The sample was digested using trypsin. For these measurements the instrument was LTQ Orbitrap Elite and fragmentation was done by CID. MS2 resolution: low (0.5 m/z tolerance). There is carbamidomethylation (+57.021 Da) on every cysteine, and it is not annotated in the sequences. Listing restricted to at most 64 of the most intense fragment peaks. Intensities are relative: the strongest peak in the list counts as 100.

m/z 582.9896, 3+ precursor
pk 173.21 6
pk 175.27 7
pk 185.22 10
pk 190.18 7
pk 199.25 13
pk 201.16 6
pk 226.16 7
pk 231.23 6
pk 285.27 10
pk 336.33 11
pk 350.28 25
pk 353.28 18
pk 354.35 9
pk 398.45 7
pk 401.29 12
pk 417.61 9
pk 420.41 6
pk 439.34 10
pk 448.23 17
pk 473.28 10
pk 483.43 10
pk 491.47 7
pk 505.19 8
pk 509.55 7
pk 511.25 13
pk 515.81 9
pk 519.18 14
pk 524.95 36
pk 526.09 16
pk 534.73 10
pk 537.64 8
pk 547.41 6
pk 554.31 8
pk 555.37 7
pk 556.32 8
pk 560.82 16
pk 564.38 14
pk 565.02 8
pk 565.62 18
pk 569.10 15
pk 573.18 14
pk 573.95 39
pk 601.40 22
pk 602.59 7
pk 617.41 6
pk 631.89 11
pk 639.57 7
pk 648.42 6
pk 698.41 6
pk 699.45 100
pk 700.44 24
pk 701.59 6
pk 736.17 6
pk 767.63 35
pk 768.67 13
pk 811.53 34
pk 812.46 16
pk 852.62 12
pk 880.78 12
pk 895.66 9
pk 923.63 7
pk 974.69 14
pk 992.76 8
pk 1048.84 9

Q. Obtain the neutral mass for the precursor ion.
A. The expression (m/z − 1.00728) × 3 evaluates to 1745.947 Da.

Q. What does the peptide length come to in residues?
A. 18 residues long.

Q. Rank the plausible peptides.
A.
#1 SLGKGSAPPGPVPEGQIR - 99%

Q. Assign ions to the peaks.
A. [(173.21, "a2"), (175.27, "y1"), (201.16, "b2"), (473.28, "y4"), (524.95, "b12²⁺"), (554.31, "y17³⁺"), (564.38, "b13-H2O²⁺"), (573.95, "y11²⁺"), (601.40, "b7"), (602.59, "b7+i"), (698.41, "b8"), (699.45, "y6"), (700.44, "y6+i"), (852.62, "b10"), (895.66, "y8")]